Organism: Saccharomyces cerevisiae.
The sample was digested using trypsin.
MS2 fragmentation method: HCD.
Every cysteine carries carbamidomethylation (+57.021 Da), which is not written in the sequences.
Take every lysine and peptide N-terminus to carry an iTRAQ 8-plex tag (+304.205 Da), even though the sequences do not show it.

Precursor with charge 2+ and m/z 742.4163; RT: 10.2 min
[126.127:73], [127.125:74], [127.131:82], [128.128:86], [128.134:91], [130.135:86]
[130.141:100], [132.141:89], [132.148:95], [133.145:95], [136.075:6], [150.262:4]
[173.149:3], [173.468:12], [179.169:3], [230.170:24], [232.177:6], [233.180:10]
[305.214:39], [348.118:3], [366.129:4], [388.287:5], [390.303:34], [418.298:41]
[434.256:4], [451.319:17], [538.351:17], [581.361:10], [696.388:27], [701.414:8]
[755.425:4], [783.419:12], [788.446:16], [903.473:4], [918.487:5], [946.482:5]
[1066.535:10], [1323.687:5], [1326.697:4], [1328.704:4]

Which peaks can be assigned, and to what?
immonium Y	136.075
tag ion	305.214
a1	390.303
b1	418.298
y1	451.319
y2	538.351
b2	581.361
b3	696.388
y3	701.414
a4	755.425
b4	783.419
y4	788.446
y5	903.473
a5	918.487
b5	946.482
y6	1066.535

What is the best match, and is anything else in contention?
IYDSYSK (99%)